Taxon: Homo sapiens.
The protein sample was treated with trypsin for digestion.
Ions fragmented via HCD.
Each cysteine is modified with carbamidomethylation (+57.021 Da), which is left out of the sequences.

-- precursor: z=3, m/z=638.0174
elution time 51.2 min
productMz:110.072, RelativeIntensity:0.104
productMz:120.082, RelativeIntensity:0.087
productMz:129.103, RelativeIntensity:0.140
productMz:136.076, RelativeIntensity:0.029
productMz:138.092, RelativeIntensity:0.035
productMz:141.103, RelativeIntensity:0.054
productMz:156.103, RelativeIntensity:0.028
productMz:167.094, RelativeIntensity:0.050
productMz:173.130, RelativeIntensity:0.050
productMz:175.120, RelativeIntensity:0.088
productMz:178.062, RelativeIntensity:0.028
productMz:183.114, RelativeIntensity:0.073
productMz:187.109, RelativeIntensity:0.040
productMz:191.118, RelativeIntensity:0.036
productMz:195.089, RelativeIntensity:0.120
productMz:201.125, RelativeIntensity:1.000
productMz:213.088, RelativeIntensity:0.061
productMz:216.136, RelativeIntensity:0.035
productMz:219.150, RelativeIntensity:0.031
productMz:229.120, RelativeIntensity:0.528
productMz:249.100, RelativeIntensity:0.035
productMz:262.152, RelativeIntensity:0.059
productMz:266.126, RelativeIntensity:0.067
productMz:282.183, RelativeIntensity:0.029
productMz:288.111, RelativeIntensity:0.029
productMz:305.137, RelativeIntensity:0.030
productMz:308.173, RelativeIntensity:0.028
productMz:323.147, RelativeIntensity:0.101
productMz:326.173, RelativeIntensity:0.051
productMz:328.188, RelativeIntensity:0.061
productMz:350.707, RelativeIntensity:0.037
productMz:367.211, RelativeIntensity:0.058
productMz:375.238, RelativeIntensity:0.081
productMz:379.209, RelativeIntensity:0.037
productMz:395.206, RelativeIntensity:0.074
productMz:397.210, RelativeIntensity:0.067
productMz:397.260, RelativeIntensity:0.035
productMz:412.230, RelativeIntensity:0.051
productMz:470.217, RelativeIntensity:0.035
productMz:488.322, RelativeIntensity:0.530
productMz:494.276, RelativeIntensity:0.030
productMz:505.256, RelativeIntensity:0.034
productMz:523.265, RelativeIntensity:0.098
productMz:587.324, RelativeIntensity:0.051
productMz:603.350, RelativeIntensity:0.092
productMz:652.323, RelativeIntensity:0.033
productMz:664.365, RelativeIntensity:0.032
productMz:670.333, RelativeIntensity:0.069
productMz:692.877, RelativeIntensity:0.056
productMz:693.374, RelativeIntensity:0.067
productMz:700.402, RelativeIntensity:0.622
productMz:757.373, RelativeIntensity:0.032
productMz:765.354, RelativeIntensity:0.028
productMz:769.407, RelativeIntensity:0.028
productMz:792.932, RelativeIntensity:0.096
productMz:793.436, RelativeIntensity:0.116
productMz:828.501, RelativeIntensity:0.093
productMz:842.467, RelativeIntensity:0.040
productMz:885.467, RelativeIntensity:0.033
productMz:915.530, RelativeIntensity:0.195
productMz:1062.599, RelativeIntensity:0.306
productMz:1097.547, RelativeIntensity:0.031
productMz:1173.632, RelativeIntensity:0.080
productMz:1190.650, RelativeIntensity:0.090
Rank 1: N(deam)LVSLGHQFSKPDIISR
Probability: 0.99
Runners-up: none close
PTMs: deamidation on N1 | Molecular formula: C85H138N24O26 | Calculated monoisotopic mass: 1911.0214 Da | Order taken from the database: N1-L2, S4-L5
Fragment matches:
ion	m/z
H immonium	110.072
F immonium	120.082
internal GH-CO	167.094
y1	175.120
internal VS	187.109
internal GH	195.089
a2	201.125
internal PD	213.088
internal SK	216.136
b2	229.120
y2	262.152
internal HQ	266.126
internal LGH	308.173
internal GHQ	323.147
internal PDI	326.173
b3	328.188
y6 2+	350.707
y3	375.238
internal SLGH	395.206
b4-H2O	397.210
internal GHQF	470.217
y4	488.322
y10-NH3 2+	587.324
y5	603.350
y11 2+	664.365
y12 2+	692.877
y12 2+ iso1	693.374
y6	700.402
b14 2+	769.407
y14 2+	792.932
y14 2+ iso1	793.436
y7	828.501
y15 2+	842.467
y8	915.530
y9	1062.599
y10-NH3	1173.632
y10	1190.650